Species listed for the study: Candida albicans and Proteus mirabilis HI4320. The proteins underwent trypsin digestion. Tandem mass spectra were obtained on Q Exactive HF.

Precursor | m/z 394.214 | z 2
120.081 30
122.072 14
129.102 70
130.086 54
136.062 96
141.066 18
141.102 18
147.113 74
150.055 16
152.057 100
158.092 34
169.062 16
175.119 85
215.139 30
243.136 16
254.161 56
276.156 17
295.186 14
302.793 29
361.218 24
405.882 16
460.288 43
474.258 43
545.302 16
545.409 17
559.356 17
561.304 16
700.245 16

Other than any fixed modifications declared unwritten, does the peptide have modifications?
No, there is none to report.

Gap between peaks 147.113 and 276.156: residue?
The gap is 129.043, which matches glutamate (E), residue mass 129.043.

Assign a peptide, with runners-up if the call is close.
IEAPTEK, strong, 95%

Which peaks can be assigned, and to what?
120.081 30 unassigned
122.072 14 unassigned
129.102 70 y1-18
130.086 54 y1-17
136.062 96 unassigned
141.066 18 unassigned
141.102 18 unassigned
147.113 74 y1
150.055 16 unassigned
152.057 100 unassigned
158.092 34 unassigned
169.062 16 unassigned
175.119 85 unassigned
215.139 30 a2
243.136 16 b2
254.161 56 unassigned
276.156 17 y2
295.186 14 unassigned
302.793 29 unassigned
361.218 24 unassigned
405.882 16 unassigned
460.288 43 unassigned
474.258 43 y4
545.302 16 y5
545.409 17 unassigned
559.356 17 unassigned
561.304 16 unassigned
700.245 16 unassigned

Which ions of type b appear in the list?
b2.

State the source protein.
N-acetyltransferase domain-containing protein (PMI3113, B4F0S6, Proteus mirabilis), residues 203 to 209.

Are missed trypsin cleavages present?
No site was missed.

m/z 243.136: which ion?
The ion b2 accounts for m/z 243.136: the first 2 residues (IE), charge 1+.